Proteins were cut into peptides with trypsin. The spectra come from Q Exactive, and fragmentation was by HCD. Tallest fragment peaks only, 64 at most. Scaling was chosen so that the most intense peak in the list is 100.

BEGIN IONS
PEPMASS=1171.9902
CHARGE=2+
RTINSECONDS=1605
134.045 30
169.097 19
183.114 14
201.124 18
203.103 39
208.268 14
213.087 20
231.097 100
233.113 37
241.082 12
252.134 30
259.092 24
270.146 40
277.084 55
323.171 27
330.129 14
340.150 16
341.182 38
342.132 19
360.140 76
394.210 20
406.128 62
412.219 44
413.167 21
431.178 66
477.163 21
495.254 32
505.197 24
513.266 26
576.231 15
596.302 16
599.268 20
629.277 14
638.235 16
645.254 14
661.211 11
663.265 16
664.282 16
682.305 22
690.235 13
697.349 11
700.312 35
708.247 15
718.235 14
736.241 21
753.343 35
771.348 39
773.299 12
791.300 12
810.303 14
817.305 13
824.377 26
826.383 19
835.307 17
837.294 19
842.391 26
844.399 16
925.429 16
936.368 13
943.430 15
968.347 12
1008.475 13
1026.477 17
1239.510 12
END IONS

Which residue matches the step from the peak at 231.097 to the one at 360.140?
Gap: 129.043 | Match: glutamate (E) | Residue mass: 129.043

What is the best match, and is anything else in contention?
TEEAPATAATTTETGDSAM[+15.9949]EEVD
Estimated confidence: confident, 99%

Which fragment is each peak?
134.05 y1 | 169.10 internal AP | 203.10 a2 | 213.09 b2-H2O | 231.10 b2 | 233.11 y2 | 241.08 internal EE-H2O | 252.13 internal PAT-H2O | 259.09 internal EE | 270.15 internal PAT | 277.08 internal M[+15.9949]E | 330.13 internal EEA | 341.18 internal APAT | 342.13 b3-H2O | 360.14 b3 | 406.13 internal M[+15.9949]EE | 412.22 internal PATAA | 413.17 b4-H2O | 431.18 b4 | 477.16 internal AM[+15.9949]EE | 505.20 internal M[+15.9949]EEV | 513.27 internal PATAAT | 599.27 b6 | 638.24 y5 | 682.31 b7-H2O | 700.31 b7 | 753.34 b8-H2O | 771.35 b8 | 824.38 b9-H2O | 842.39 b9 | 925.43 b10-H2O | 943.43 b10 | 968.35 y9 | 1026.48 b11-H2O